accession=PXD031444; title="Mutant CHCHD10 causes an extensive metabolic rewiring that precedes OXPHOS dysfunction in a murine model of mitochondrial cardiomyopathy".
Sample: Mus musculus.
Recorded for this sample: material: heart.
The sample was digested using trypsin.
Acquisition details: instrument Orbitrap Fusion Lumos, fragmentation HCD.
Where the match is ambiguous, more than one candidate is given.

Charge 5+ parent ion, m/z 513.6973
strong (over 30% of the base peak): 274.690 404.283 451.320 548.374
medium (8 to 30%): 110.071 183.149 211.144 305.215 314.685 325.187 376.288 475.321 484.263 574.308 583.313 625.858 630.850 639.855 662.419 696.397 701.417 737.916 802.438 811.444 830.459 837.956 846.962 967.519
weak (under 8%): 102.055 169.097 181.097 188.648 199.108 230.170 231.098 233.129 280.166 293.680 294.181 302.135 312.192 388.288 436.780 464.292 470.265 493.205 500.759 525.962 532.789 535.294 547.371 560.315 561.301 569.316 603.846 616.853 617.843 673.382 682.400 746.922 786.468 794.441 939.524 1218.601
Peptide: (+304.21)-VAPEEHPTLLTEAPLNPK(+304.21) - 0.99
Mods: a TMTpro tag on the N-terminus and a TMTpro tag on K18
Formula: C104[13C]14H192N24[15N]4O34
Calculated monoisotopic mass: 2563.4507 Da
Precursor error: -0.2 ppm
Bond coverage: 15 of 17
Measured neutral mass: 2563.450 Da
Order taken from the database: P3-E4, P14-L15
Ion assignments: {"y2": 548.374, "y2²⁺": 274.690, "y1": 451.320, "b1": 404.283, "b8-H2O²⁺": 574.308, "b6²⁺": 484.263, "b9²⁺": 639.855, "b5": 830.459, "b2": 475.321, "b9-H2O²⁺": 630.850, "b11-H2O²⁺": 737.916, "b8²⁺": 583.313, "internal PLN": 325.187, "internal PL-CO": 183.149, "b6": 967.519, "b10²⁺": 696.397, "tag ion": 305.215, "internal PL": 211.144, "imm. H": 110.071, "b12-H2O²⁺": 802.438, "b12²⁺": 811.444, "b13-H2O²⁺": 837.956, "b4": 701.417, "b13²⁺": 846.962, "y3": 662.419, "a1": 376.288, "internal TE": 231.098, "internal PTL-H2O": 294.181, "imm. E": 102.055, "y5²⁺": 436.780, "a6": 939.524, "internal PTL": 312.192, "b11²⁺": 746.922, "internal PT-H2O": 181.097, "internal PT": 199.108, "internal TEA": 302.135, "b7²⁺": 532.789, "internal PEEH": 493.205, "internal AP": 169.097}